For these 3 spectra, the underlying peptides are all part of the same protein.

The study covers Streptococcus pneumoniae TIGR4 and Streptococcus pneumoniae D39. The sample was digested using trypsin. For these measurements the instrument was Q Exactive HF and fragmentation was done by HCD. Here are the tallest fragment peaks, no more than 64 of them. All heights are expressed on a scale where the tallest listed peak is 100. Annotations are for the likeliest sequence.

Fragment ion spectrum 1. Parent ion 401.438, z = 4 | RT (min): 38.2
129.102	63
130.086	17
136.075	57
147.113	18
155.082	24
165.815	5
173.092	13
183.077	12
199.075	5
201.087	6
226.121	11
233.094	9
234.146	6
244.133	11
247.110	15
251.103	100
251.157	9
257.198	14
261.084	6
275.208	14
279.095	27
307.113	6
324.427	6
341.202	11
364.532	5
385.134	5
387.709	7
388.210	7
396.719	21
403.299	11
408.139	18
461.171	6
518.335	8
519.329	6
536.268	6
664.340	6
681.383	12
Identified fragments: 129.102 = y1-H2O, 130.086 = y1-NH3, 136.075 = Imm-Y, 147.113 = y1, 173.092 = internal EA-CO, 183.077 = internal EA-H2O, 201.087 = internal EA, 251.103 = a2, 251.157 = y4-NH3^2, 257.198 = y2-H2O, 261.084 = b2-H2O, 275.208 = y2, 279.095 = b2, 341.202 = y5^2, 396.719 = y6-H2O^2, 403.299 = y3, 408.139 = b3, 461.171 = b4-H2O, 518.335 = y4, 681.383 = y5
Matches:
* DYEANEAEYDKKK (99%)

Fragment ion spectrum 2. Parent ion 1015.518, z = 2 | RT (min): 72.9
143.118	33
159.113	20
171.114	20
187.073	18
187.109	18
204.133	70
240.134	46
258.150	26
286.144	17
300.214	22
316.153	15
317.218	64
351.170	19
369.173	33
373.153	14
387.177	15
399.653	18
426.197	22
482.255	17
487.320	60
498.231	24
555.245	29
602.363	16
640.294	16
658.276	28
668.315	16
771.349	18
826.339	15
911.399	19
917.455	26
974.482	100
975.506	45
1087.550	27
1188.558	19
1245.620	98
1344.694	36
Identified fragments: 143.118 = a2, 171.114 = b2, 187.109 = y2-NH3, 204.133 = y2, 240.134 = b3-H2O, 258.150 = b3, 317.218 = y3, 487.320 = y5, 668.315 = b7-H2O, 917.455 = y9, 974.482 = y10, 1087.550 = y11, 1245.620 = y13, 1344.694 = y14
Matches:
* GISVEAEVGTIGGEEDGIIGK (99%)

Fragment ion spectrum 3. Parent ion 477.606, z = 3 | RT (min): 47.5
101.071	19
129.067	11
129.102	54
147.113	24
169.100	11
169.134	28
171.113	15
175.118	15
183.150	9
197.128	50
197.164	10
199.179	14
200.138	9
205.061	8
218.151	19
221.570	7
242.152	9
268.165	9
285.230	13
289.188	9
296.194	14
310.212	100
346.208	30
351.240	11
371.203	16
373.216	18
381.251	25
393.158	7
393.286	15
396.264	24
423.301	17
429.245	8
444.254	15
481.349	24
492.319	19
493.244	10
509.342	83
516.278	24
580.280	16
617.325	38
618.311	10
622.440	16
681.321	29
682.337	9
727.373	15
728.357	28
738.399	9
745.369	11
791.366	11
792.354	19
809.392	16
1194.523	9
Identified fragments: 101.071 = Imm-Q, 129.102 = y1-H2O, 147.113 = y1, 200.138 = b2, 218.151 = y2, 268.165 = internal APV, 289.188 = y3, 310.212 = internal PVL, 346.208 = y4, 381.251 = internal APVL, 396.264 = b4, 423.301 = internal PVLI, 429.245 = y5-CH4SO, 481.349 = a5, 492.319 = b5-NH3, 493.244 = y5, 509.342 = b5, 516.278 = y6-CH4SO, 580.280 = y6, 617.325 = y7-CH4SO, 622.440 = b6, 681.321 = y7, 791.366 = y8-H2O, 792.354 = y8-NH3, 809.392 = y8
Matches:
* KAPVLIQTSM[Oxidation]GAAK (99%)

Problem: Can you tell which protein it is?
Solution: Fructose-bisphosphate aldolase (fba, P0A4S1, Streptococcus pneumoniae).

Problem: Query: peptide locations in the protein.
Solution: KAPVLIQTSMGAAK (42-55), GISVEAEVGTIGGEEDGIIGK (130-150), DYEANEAEYDKKK (249-261).

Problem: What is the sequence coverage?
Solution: They account for 48 of the protein's 293 residues (16%).